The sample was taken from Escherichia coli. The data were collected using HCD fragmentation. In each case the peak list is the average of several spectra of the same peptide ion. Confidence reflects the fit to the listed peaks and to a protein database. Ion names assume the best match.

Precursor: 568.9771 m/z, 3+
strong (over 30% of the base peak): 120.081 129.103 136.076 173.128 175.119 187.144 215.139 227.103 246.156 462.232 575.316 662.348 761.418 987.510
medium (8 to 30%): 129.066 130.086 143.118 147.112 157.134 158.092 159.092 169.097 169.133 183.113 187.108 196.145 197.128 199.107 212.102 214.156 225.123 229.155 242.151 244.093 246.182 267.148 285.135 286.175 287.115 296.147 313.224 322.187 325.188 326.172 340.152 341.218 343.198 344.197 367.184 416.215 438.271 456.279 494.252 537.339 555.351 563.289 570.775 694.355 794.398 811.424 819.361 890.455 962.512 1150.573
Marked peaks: 136.076 is imm Y | 158.092 is y1-NH3 | 169.097 is internal-VS-H2O | 175.119 is y1 | 187.108 is internal-VS | 187.144 is a2 | 197.128 is b2-H2O | 199.107 is internal-PE-CO | 215.139 is b2 | 227.103 is internal-PE | 242.151 is internal-ALG | 246.156 is y2 | 286.175 is b3 | 326.172 is internal-PEV | 341.218 is internal-ALGV | 438.271 is b5-H2O | 456.279 is b5 | 462.232 is y4 | 537.339 is b6-H2O | 555.351 is b6 | 575.316 is y5 | 662.348 is y6 | 761.418 is y7 | 890.455 is y8 | 987.510 is y9 | 1150.573 is y10
Matches:
1. TLALGVYPEVSLSEAR (prob. 0.98)
Chemical formula: C76H125N19O25
Theoretical neutral mass: 1703.9094 Da